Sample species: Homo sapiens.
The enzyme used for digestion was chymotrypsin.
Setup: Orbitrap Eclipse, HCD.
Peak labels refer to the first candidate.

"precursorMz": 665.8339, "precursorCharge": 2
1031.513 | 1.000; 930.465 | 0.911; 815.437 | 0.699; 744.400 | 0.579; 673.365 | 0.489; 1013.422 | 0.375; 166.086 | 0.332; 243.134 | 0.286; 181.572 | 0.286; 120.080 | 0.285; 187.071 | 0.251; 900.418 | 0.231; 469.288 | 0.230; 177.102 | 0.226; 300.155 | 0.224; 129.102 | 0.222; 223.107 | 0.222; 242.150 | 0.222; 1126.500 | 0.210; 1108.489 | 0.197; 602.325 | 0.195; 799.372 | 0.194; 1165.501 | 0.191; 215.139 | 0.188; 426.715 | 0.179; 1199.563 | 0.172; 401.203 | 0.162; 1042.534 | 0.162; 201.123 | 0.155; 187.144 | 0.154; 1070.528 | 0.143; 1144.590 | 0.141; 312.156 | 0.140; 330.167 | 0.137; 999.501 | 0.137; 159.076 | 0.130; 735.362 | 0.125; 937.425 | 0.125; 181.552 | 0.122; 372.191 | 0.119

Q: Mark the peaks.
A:
y5: 602.33
y6 +A: 673.37
y7 +A: 744.40
y8 +A: 815.44
y9 +D: 930.47
y10 +T: 1031.51
y11 +L: 1144.59
b2 +AD: 187.07
b3 +L: 300.16
b4 +T: 401.20
b11: 1070.53
b12 +E: 1199.56
y2-H2O: 243.13
a2: 159.08
a11: 1042.53
internal LT-CO: 187.14
internal LT: 215.14
internal DLT-H2O: 312.16
internal DLT: 330.17

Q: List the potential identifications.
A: ADLTDAAARNAEL
Reliability: very high, 99%
Probable second peptide in the scan: GFIC[Carbamidomethyl]RESSGGGGF [z=2] - y1 166.09, y2 223.11, b8 937.43, b11 1108.49, y11 1126.50, b12 1165.50